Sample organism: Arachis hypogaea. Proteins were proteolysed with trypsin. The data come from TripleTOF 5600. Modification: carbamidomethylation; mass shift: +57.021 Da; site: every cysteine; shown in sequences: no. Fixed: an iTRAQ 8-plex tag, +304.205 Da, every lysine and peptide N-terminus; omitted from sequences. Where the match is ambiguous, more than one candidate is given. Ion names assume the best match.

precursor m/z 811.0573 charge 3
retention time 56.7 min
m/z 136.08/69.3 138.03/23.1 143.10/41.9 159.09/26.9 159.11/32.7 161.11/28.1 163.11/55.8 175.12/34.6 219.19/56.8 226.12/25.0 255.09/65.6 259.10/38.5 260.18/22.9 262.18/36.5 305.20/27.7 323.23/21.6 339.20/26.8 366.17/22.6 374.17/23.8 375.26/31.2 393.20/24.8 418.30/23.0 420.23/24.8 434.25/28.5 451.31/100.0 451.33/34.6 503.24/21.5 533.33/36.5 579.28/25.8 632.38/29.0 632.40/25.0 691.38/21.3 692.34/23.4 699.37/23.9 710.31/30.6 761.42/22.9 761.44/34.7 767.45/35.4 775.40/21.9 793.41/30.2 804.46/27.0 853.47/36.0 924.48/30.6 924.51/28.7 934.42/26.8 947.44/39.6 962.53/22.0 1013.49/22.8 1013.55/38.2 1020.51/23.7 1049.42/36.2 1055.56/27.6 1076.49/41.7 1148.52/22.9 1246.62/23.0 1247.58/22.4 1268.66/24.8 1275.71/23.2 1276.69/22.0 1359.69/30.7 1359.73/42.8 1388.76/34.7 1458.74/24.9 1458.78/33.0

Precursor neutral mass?
Using (m/z − 1.00728) × 3, the mass is 2430.150 Da.

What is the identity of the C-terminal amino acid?
Arginine, written R.

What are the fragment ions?
y1: 175.12
y3: 393.20
y4: 579.28
y5: 710.31
y7: 934.42
y8: 1049.42
y9: 1148.52
b1: 434.25
b2: 533.33
b3: 632.40
b4: 761.44
b5: 924.51
b6: 1055.56
imm. Y: 136.08

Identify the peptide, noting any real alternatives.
{"EVVEYMLDVDSHMWSMR": "99%"}

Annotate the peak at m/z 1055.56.
At m/z 1055.56 the ion is b6, which denotes the first 6 residues (EVVEYM), charge 1+.